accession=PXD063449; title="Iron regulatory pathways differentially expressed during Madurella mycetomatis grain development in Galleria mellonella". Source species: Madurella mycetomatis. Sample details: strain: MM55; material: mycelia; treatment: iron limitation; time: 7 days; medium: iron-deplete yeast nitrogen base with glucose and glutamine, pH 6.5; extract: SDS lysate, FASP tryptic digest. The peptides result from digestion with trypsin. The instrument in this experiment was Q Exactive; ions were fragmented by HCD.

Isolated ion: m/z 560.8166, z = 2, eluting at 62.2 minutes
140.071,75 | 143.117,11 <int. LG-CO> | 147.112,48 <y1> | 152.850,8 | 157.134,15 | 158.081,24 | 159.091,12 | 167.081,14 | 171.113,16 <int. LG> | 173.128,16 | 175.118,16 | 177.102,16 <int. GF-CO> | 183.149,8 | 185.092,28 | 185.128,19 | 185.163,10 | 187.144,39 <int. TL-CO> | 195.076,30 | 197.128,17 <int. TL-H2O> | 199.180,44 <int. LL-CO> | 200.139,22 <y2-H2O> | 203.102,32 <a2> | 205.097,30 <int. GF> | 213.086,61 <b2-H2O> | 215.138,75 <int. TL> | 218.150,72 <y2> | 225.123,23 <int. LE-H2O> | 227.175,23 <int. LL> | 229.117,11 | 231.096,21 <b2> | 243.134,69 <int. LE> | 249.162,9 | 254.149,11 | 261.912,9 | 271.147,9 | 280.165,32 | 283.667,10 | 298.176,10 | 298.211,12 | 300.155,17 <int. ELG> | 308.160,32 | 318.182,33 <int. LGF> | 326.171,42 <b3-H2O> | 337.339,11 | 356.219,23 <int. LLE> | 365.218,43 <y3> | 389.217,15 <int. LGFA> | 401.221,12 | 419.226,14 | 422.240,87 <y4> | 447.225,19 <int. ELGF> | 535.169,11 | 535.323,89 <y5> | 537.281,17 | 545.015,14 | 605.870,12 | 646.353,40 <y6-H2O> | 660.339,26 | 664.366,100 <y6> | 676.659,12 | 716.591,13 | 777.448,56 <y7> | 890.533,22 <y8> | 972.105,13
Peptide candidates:
  ETLLELGFAK (firm, 99%)
Modified residues: none | Chemical formula: C52H85N11O16 | Calculated monoisotopic mass: 1119.6176 Da | Mass error: +1.0 ppm | Intensity explained: 68% | Backbone bonds with an ion: 8 of 9 | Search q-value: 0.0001 | Protein: [NU+] prion formation protein 1 (MMYC01_201312, A0A175WHG6) | Residues the ladder does not order: E1-T2